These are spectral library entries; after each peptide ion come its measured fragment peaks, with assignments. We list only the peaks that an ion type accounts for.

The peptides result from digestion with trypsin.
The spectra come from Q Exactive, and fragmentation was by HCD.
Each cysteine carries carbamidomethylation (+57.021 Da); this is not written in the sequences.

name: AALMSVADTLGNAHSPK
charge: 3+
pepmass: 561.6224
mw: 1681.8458
mz: [104.053,110.072,115.087,129.103,130.086,143.082,147.113,244.166,256.166,258.146,288.119,300.136,314.154,318.148,331.199,332.163,450.247,462.747,468.259,520.261,539.296,546.775,555.781,596.310,605.321,639.825,648.831,653.337,692.342,705.345,710.358,714.354,823.443,924.489,1021.508,1039.518,1092.545,1110.557,1296.657]
intensity: [245,287,683,215,126,635,239,386,693,152,164,284,144,159,361,97,90,130,172,134,96,97,529,88,225,109,622,162,146,121,999,361,418,491,87,547,96,792,166]
assignment: ["imm(M)","imm(H)","a2","y1-H2O","y1-NH3","b2","y1","y2","b3","internal-SVA","internal-ADT","internal-MSV-H2O","internal-LMS-H2O","internal-MSV","y3","internal-LMS","y4-H2O","y9^2+","y4","y10^2+","y5","y11-H2O^2+","y11^2+","y12-H2O^2+","y12^2+","y13-H2O^2+","y13^2+","y6","y7-H2O","y14-H2O^2+","y7","y14^2+","y8","y9","y10-H2O","y10","y11-H2O","y11","y13"]
Estimated confidence: 0.99

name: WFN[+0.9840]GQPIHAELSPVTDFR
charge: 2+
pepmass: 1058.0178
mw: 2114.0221
mz: [101.072,110.071,120.081,159.092,175.119,186.088,301.113,306.160,322.188,334.155,348.203,432.156,437.216,448.186,449.184,506.202,538.264,548.284,606.269,617.235,634.260,636.323,734.385,741.392,796.410,796.911,821.414,825.424,833.934,844.402,891.441,934.499,953.471,964.977,965.480,981.460,1024.504,1049.019,1049.510,1052.506,1063.545,1134.582,1181.544,1271.639,1294.615,1364.632,1381.655,1384.731,1481.779,1577.780,1793.858]
intensity: [37,73,24,94,119,22,82,148,999,159,53,57,44,62,93,75,65,38,47,103,183,243,260,383,49,88,255,23,280,74,144,201,69,55,91,174,33,84,326,132,279,486,91,520,93,38,108,76,754,23,201]
assignment: ["imm(Q)","imm(H)","imm(F)","imm(W)","y1","internal-GQ","internal-N[+0.9840]GQ","a2","y2","b2","internal-PIH","b3-NH3","y3","internal-FN[+0.9840]GQ","b3","b4","y4","internal-PIHAE","a5","b5-NH3","b5","y11^2+","y6","y13^2+","y14-H2O^2+","y14-NH3^2+","y7","y15-NH3^2+","y15^2+","b7","y16^2+","y8","a8","y17^2+","y17^2+ isotope","b8","a9","p-H2O^2+","p-NH3^2+","b9","y9","y10","b10","y11","b11","b12-NH3","b12","y12","y13","b14","b16"]
Estimated confidence: 0.99